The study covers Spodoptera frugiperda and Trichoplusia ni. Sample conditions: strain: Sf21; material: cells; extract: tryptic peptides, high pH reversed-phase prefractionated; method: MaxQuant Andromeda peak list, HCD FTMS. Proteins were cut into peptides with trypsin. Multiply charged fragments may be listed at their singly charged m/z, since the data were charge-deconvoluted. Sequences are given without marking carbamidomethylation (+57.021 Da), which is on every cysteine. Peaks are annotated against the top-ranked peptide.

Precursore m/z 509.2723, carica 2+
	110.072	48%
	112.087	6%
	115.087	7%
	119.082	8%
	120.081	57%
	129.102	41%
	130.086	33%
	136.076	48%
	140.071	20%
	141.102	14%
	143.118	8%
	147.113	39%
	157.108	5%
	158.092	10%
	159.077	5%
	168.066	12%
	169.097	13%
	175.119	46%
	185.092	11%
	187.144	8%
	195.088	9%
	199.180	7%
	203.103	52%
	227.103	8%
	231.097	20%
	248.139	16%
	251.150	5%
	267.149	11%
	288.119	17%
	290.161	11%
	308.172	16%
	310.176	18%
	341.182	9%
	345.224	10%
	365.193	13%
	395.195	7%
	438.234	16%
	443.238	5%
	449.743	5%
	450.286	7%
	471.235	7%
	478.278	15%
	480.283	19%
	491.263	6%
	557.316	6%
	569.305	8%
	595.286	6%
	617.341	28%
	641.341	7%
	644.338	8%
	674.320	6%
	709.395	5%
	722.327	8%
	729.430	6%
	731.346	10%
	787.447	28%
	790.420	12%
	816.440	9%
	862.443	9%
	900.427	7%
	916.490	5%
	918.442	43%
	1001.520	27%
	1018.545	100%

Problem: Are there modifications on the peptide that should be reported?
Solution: None.

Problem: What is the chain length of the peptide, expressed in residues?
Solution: Length: 9 residues.

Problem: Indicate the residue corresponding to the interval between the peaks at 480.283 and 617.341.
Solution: Difference 137.058, in line with histidine (H) (residue mass 137.059).

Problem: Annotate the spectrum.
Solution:
- 147.113: y1
- 310.176: y2
- 480.283: y4
- 617.341: y5
- 787.447: y7
- 916.490: y8
- 231.097: b2
- 288.119: b3
- 595.286: b6
- 129.102: y1-H2O
- 130.086: y1-NH3
- 449.743: y8-H2O 2+
- 203.103: a2
- 308.172: internal-GLH
- 365.193: internal-GLHG
- 471.235: internal-HGLY
- 110.072: imm(H)
- 136.076: imm(Y)

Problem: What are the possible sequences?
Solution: {"TEGLHGLYK": "99%"}

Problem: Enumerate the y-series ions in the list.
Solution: y1, y2, y4, y5, y7 and y8.

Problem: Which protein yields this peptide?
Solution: Solute carrier family 25 member 35 isoform X2 (LOC118266749, A0A9R0D0J5, Spodoptera frugiperda), residues 259 to 267.